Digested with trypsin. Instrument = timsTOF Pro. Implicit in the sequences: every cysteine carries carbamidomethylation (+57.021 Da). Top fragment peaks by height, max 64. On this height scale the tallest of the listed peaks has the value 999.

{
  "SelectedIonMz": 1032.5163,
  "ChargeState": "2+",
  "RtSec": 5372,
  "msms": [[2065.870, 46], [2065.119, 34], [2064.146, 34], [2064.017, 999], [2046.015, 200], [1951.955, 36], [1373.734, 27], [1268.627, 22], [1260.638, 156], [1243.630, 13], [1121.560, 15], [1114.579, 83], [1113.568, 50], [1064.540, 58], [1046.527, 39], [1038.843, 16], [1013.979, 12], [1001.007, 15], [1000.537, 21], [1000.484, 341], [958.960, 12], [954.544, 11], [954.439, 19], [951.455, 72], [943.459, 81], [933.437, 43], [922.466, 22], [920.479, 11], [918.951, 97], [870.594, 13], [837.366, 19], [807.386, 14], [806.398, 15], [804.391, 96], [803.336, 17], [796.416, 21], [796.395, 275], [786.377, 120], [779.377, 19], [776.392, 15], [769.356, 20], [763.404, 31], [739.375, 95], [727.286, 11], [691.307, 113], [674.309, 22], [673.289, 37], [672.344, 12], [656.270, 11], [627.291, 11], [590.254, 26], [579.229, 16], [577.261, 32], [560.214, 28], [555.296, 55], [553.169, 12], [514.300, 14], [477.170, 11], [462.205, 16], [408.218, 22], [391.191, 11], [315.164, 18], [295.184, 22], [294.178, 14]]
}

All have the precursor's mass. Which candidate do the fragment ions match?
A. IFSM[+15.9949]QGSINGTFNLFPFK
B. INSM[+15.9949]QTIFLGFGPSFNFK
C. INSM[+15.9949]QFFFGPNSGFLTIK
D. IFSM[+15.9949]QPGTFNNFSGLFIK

The answer is B. Matched b and y ions stand at 1 for A, 20 for B, 4 for C and 0 for D.

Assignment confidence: 99%
Annotated peaks: 294.178 y2, 315.164 b3, 391.191 y3-NH3, 408.218 y3, 462.205 b4, 477.170 internal-NSM[+15.9949]Q, 555.296 y4, 590.254 b5, 673.289 b6-H2O, 691.307 b6, 739.375 y6, 776.392 a7, 779.377 y7-NH3, 786.377 b7-H2O, 796.395 y7, 804.391 b7, 918.951 y16^2, 933.437 b8-H2O, 943.459 y8, 951.455 b8, 1000.484 y9, 1000.537 b9-CH4SO, 1046.527 b9-H2O, 1064.540 b9, 1113.568 y10, 1121.560 b10, 1260.638 y11, 1268.627 b11, 1373.734 y12, 2064.017 precursor